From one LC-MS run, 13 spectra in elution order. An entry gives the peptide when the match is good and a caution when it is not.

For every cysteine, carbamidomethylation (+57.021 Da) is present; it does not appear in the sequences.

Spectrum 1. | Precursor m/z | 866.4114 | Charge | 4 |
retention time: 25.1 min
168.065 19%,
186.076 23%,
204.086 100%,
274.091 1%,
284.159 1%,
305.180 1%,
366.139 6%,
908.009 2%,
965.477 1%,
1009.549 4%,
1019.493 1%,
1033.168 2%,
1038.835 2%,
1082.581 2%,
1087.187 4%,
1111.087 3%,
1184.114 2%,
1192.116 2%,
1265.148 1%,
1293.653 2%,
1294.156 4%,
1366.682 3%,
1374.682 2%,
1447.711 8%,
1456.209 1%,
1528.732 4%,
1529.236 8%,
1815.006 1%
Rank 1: no peptide assigned
Precursor neutral mass: 3461.616 Da

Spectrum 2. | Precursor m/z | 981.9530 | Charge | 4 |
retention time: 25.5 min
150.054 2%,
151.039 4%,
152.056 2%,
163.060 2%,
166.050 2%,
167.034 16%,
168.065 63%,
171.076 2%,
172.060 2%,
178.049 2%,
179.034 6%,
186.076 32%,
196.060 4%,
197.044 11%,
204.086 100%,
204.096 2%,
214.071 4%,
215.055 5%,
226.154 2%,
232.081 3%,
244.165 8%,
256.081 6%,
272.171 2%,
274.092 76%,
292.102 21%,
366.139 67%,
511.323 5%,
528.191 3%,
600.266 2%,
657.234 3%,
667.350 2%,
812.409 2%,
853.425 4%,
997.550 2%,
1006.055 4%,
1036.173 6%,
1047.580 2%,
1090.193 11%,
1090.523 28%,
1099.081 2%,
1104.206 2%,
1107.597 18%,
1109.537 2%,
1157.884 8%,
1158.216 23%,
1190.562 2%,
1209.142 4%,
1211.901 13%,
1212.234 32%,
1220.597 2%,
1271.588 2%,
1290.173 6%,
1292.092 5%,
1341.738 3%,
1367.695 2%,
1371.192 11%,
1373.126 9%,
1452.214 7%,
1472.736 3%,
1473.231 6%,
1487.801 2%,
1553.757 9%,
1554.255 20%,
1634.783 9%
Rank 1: no reliable match
Precursor neutral mass: 3923.783 Da

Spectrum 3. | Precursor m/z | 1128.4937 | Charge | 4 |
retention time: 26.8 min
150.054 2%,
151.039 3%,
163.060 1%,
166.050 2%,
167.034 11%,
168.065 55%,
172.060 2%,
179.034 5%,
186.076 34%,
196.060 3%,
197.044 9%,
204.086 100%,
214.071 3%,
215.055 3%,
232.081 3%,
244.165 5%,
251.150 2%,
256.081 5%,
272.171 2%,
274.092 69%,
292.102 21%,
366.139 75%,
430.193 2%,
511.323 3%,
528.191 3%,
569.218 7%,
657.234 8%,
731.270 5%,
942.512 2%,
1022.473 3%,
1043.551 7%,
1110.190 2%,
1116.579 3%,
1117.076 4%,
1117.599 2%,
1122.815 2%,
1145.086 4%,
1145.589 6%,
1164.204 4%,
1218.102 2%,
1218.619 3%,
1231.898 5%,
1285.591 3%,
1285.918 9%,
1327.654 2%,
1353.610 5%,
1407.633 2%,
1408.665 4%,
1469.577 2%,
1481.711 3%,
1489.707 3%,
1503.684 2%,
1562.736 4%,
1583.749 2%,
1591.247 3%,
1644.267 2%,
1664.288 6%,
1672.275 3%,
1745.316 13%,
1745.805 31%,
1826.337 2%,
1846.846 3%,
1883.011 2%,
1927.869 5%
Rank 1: no confident match
Precursor neutral mass: 4509.946 Da

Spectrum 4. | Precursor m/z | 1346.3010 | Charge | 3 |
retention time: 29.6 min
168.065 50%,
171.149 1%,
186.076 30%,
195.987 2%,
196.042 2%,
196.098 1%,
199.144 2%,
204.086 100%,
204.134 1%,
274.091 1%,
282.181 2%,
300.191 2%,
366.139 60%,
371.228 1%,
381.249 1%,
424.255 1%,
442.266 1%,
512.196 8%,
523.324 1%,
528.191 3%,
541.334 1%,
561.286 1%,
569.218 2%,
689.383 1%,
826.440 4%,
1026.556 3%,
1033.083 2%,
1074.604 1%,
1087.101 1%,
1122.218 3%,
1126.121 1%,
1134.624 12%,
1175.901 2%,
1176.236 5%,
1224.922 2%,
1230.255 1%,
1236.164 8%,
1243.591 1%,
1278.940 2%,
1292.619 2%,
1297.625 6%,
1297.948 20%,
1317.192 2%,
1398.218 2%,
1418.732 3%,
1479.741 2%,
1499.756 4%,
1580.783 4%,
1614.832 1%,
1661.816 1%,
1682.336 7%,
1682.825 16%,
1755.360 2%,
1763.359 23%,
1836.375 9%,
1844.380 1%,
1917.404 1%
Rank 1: VVTVAALGTN(+1971.72)ISIHKDEIGK 90%
Modified residues: an N-glycan of composition HexNAc5Hex5Fuc1 on N10
Error: +1.1 ppm
Cleavages seen: 8 of 19
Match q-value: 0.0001
Precursor neutral mass: 4035.881 Da
Marked peaks: {"168.065": "HexNAc-2H2O", "171.149": "a2+", "186.076": "HexNAc-H2O", "199.144": "b2+", "204.086": "HexNAc", "204.134": "y2+", "282.181": "b3-H2O+", "300.191": "b3+", "366.139": "HexHexNAc", "371.228": "int. VTVA", "381.249": "b4-H2O+", "512.196": "HexHexNAcFuc", "523.324": "b6-H2O+", "528.191": "Hex2HexNAc", "541.334": "b6+", "561.286": "y5+", "689.383": "y6+", "826.440": "y7+", "1026.556": "y9+", "1033.083": "Y0++", "1134.624": "Y1++", "1236.164": "Y2++", "1317.192": "Y3++", "1398.218": "Y4++"}

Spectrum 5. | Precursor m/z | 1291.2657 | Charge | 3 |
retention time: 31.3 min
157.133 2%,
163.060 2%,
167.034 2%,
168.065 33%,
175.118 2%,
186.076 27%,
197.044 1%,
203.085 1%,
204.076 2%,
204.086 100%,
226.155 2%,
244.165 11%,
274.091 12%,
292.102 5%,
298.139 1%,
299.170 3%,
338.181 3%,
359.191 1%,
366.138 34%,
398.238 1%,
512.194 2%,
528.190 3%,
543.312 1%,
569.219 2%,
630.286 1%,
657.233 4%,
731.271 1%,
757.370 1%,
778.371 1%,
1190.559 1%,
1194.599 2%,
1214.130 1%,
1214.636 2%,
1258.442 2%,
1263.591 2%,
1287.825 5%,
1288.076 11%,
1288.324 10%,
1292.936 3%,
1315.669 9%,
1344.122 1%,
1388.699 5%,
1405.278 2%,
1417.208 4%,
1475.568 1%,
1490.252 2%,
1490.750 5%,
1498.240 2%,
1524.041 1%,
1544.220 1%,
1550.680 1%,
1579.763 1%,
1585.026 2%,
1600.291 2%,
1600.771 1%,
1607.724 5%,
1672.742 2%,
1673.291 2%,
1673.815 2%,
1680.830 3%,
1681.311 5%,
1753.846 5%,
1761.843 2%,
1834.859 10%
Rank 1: none found
Precursor neutral mass: 3870.775 Da

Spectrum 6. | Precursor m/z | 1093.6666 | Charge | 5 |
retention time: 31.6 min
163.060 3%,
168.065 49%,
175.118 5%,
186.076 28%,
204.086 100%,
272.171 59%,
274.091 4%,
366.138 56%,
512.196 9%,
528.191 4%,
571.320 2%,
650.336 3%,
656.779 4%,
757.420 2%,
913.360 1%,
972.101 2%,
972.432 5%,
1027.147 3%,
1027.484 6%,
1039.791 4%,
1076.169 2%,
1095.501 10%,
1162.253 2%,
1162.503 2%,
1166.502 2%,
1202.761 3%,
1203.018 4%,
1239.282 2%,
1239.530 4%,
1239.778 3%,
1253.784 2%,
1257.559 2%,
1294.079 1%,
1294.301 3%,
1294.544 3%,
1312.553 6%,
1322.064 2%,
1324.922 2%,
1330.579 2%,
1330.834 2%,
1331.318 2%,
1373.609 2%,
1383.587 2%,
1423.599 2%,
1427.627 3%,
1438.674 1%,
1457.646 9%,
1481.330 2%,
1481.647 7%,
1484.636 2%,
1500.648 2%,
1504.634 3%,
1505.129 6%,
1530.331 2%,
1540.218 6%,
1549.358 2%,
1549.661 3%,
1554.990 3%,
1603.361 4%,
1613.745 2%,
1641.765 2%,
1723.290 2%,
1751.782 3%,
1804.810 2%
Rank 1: no confident match
Precursor neutral mass: 5463.297 Da

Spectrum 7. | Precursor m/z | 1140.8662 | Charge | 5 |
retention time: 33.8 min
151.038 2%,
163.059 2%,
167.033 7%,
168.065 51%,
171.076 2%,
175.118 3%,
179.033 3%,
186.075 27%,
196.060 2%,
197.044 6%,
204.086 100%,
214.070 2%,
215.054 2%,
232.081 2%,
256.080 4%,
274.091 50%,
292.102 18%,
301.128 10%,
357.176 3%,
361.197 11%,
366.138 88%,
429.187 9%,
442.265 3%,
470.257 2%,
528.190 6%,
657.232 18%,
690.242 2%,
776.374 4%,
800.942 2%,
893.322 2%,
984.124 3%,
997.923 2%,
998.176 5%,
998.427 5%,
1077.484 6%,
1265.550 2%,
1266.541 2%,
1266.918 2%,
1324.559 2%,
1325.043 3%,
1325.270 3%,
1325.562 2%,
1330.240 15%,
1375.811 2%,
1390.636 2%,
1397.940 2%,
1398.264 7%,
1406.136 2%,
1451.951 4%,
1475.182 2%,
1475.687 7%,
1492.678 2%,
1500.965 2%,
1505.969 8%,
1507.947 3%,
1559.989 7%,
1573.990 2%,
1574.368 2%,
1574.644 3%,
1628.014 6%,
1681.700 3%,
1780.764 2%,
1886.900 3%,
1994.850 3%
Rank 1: no peptide assigned
Precursor neutral mass: 5699.295 Da

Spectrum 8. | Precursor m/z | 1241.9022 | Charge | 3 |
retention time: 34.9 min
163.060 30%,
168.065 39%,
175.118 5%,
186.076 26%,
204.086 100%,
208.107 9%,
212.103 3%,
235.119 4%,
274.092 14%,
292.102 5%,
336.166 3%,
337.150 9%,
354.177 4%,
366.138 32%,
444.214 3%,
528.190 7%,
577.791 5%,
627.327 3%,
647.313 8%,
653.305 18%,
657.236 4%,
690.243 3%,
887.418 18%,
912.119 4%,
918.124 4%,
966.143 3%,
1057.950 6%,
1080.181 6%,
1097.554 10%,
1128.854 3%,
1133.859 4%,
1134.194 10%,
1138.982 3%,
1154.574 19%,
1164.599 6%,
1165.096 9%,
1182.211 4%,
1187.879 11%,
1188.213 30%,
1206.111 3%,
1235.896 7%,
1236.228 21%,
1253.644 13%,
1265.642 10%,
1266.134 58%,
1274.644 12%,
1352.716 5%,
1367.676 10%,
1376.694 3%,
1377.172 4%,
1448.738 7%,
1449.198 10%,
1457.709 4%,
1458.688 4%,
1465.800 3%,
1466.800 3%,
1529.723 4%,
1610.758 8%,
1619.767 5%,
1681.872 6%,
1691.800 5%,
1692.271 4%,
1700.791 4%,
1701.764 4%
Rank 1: no peptide assigned
Precursor neutral mass: 3722.685 Da

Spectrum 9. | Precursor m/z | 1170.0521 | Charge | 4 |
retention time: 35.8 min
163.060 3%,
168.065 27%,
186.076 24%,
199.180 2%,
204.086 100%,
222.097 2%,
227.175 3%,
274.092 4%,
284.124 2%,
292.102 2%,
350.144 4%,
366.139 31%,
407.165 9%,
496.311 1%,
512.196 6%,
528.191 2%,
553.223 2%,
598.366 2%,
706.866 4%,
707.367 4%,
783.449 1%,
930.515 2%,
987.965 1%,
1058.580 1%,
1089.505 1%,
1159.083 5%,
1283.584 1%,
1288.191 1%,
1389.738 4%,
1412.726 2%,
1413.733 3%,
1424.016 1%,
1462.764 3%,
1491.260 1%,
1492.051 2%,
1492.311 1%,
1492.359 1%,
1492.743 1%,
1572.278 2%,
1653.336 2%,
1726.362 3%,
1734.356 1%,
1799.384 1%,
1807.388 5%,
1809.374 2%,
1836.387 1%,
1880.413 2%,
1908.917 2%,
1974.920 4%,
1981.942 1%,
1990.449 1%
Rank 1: no confident match
Precursor neutral mass: 4676.179 Da

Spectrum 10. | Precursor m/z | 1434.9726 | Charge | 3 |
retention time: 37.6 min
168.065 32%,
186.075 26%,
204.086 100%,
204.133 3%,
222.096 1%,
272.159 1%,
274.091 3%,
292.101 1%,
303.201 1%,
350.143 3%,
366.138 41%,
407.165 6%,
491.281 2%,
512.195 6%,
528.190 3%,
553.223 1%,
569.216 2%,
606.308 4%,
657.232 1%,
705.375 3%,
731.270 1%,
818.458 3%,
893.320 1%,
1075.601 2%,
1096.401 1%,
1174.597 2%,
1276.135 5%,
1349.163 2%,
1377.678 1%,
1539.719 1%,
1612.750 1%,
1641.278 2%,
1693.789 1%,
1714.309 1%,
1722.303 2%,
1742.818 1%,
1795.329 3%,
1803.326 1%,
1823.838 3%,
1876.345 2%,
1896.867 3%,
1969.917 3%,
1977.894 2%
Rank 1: GLTLQNSQWMNGTVIVDSTVGK, glycosylated (about 1955 Da of glycan, composition uncertain) 90%
Precursor neutral mass: 4301.896 Da
Marked peaks: {"168.065": "HexNAc-2H2O", "186.075": "HexNAc-H2O", "204.086": "HexNAc", "204.133": "y2+", "272.159": "b3+", "274.091": "NeuAc-H2O", "292.101": "NeuAc", "303.201": "y3+", "366.138": "HexHexNAc", "491.281": "y5+", "528.190": "Hex2HexNAc", "606.308": "y6+", "657.232": "HexHexNAcNeuAc", "705.375": "y7+", "818.458": "y8+", "1075.601": "y11+", "1174.597": "Y0++", "1276.135": "Y1++", "1377.678": "Y2++", "1539.719": "Y4++"}

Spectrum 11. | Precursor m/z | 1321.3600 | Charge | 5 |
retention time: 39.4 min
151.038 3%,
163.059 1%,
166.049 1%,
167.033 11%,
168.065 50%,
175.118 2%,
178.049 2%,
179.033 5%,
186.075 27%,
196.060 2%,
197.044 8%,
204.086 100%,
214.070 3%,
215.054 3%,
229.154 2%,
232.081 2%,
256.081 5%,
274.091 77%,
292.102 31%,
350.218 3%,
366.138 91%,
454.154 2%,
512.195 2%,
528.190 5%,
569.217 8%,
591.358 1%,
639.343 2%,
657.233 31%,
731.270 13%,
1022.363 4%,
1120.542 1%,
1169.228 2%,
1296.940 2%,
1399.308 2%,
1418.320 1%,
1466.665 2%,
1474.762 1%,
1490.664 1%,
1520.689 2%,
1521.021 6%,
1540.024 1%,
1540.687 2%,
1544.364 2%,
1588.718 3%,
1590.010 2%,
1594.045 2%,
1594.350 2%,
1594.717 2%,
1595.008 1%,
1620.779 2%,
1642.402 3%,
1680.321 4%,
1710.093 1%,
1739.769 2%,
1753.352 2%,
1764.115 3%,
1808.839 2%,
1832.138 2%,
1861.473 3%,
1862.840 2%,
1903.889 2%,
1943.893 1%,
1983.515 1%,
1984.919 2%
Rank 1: unknown
Precursor neutral mass: 6601.764 Da

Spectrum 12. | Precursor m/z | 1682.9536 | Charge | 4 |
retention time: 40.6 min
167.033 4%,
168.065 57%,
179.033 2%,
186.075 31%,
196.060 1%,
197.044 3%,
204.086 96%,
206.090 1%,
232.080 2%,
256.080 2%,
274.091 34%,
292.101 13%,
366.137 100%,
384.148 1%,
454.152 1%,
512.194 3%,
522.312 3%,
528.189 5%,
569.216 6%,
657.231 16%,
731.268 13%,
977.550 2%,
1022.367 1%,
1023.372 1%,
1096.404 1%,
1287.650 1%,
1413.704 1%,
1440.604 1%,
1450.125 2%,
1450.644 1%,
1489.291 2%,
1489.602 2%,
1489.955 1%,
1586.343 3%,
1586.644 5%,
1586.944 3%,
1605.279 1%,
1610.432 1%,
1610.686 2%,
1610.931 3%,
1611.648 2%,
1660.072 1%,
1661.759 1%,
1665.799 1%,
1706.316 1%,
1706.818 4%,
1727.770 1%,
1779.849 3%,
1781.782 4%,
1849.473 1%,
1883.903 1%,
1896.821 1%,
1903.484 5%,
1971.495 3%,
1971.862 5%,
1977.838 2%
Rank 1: none found
Precursor neutral mass: 6727.785 Da

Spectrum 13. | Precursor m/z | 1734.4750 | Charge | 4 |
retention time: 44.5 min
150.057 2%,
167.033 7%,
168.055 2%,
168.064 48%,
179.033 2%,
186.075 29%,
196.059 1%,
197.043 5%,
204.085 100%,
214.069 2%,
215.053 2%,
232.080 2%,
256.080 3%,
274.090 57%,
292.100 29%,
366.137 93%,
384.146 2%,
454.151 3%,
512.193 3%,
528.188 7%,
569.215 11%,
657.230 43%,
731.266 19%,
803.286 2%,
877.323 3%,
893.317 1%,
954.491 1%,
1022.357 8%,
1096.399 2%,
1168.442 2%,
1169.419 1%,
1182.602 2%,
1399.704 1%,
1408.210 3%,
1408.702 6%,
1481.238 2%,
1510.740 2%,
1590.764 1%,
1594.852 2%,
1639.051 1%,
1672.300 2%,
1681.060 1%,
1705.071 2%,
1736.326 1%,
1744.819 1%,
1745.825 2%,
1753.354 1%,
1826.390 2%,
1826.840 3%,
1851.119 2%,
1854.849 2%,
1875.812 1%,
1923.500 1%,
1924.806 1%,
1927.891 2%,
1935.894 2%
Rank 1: none found
Precursor neutral mass: 6933.871 Da

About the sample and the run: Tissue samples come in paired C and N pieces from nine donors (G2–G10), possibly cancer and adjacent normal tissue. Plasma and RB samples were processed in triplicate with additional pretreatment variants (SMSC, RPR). Proteins digested either in solution (ISD) or by protein aggregation capture (PAC); optional plasma pretreatments coded SMSC and RPR; LC-MS/MS proteomics. The proteins had been digested by trypsin. The peptide ions were fragmented by HCD.